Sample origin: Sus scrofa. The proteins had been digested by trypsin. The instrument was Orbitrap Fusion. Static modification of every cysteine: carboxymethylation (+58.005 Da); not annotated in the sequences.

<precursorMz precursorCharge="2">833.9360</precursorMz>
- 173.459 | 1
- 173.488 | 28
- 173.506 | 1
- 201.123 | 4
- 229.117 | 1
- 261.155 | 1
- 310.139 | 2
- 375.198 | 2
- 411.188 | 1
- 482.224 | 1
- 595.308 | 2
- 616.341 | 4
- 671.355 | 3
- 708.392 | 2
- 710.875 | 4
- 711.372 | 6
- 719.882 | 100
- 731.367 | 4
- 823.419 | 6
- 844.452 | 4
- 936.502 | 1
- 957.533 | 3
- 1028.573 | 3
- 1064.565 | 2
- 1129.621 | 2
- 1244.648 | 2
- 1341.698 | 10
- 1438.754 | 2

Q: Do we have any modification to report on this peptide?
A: No.

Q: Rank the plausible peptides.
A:
1. DLPPDTALLDLQNNK | very high, 99%

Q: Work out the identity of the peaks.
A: 201.12 a(2), 229.12 b(2), 261.16 y(2), 310.14 int(PPD), 375.20 y(3), 411.19 int(PPDT), 482.22 int(PPDTA), 595.31 int(PPDTAL), 616.34 y(5), 671.36 y(12)++, 710.88 y(13)-H2O++, 711.37 y(13)-NH3++, 719.88 y(13)++, 731.37 y(6), 823.42 b(8), 844.45 y(7), 936.50 b(9), 957.53 y(8), 1028.57 y(9), 1129.62 y(10), 1244.65 y(11), 1341.70 y(12), 1438.75 y(13)

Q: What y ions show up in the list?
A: y2, y3, y5, y6, y7, y8, y9, y10, y11, y12 and y13.